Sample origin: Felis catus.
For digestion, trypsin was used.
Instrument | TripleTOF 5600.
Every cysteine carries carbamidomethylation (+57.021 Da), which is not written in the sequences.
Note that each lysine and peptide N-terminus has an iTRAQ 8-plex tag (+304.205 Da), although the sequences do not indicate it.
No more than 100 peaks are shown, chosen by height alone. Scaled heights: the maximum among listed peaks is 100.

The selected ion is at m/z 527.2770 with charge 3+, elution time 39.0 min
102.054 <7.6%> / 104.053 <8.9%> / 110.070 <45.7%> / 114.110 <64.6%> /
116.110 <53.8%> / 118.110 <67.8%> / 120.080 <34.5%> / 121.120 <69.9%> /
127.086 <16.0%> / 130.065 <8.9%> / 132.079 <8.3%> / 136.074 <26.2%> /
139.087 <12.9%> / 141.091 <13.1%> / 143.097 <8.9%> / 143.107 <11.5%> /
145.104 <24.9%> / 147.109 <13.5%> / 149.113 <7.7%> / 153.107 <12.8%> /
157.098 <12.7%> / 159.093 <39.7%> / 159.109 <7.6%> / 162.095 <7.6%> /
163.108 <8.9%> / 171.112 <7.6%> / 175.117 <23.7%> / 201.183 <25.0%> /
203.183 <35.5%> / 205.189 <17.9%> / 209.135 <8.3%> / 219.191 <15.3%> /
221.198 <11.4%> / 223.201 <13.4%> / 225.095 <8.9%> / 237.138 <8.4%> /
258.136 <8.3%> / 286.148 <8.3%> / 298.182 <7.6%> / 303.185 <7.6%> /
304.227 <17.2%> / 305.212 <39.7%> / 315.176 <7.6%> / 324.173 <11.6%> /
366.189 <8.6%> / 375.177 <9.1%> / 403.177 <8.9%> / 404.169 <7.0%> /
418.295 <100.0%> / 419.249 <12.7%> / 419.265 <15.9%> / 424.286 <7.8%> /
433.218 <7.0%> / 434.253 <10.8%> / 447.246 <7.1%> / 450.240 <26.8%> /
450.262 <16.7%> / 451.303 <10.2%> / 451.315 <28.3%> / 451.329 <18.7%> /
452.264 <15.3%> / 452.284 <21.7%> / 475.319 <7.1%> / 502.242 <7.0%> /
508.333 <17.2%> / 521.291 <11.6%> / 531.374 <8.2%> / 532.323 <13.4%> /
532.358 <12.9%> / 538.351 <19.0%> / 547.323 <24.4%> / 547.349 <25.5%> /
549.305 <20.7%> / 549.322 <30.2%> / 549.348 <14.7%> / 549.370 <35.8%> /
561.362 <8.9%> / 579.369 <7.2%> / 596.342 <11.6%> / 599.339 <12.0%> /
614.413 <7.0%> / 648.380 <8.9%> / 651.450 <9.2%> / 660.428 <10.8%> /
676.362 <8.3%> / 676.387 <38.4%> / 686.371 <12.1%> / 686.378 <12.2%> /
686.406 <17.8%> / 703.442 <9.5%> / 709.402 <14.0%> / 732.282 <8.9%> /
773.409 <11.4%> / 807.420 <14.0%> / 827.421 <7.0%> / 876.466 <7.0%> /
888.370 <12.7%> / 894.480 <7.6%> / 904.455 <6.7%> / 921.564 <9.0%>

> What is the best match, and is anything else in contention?
LEEMSHVFQR [firm, 99%]

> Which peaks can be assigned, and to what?
175.117 y(1) | 450.240 y(3) | 549.322 y(4) | 686.371 y(5) | 773.409 y(6) | 904.455 y(7) | 418.295 b(1) | 547.349 b(2) | 676.387 b(3) | 807.420 b(4) | 286.148 y(2)-NH3 | 433.218 y(3)-NH3 | 648.380 a(3) | 102.054 imm(E) | 104.053 imm(M) | 110.070 imm(H) | 305.212 tag ion | 114.110 reporter | 116.110 reporter | 118.110 reporter | 121.120 reporter

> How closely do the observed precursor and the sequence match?
Expected m/z 527.2783; deviation -2.5 ppm.

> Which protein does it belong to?
START domain-containing protein (STARD7, A0ABI7YEK2), residues 115 to 124.

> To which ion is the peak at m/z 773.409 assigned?
Peak m/z 773.409 -> y(6): the last 6 residues (SHVFQR), charge 1+.

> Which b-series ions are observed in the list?
b1, b2, b3 and b4.